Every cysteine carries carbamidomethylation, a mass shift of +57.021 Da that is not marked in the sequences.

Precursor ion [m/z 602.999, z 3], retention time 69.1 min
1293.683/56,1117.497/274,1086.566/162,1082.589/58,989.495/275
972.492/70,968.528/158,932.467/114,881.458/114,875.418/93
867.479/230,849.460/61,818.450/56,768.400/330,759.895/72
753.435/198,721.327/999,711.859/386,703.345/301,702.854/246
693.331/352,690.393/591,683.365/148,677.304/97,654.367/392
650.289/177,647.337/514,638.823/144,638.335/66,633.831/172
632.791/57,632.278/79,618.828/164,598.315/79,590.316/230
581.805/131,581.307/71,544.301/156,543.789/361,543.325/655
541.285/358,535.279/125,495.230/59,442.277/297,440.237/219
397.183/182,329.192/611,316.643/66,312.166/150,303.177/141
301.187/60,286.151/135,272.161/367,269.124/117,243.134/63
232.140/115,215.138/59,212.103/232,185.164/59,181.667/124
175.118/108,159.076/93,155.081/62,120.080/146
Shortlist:
1) ASAVIVASGGIGGNHELVR (fairly high)
Formula: C77H131N25O25
Residues whose order the peaks leave open: A1-S2, A3-I5, S8-I11, G12-V18
Peak assignments: {"y1": 175.118, "y8": 881.458, "y12^2": 598.315, "y13^2": 633.831, "y14^2": 683.365, "b2": 159.076, "b3-H2O": 212.103}
Another precursor seems to contribute: TGIIEGGPNTNVLTHAGR [z=3] - y2 232.140, b3 272.161, y3 303.177, y4 440.237, y5 541.285, y6 654.367, y7 753.435, y8 867.479, y9 968.528

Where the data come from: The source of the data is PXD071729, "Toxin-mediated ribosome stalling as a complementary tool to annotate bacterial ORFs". The biological source of the sample is Mycobacterium tuberculosis H37Rv. Enzyme: trypsin. Instrument used: Orbitrap Eclipse.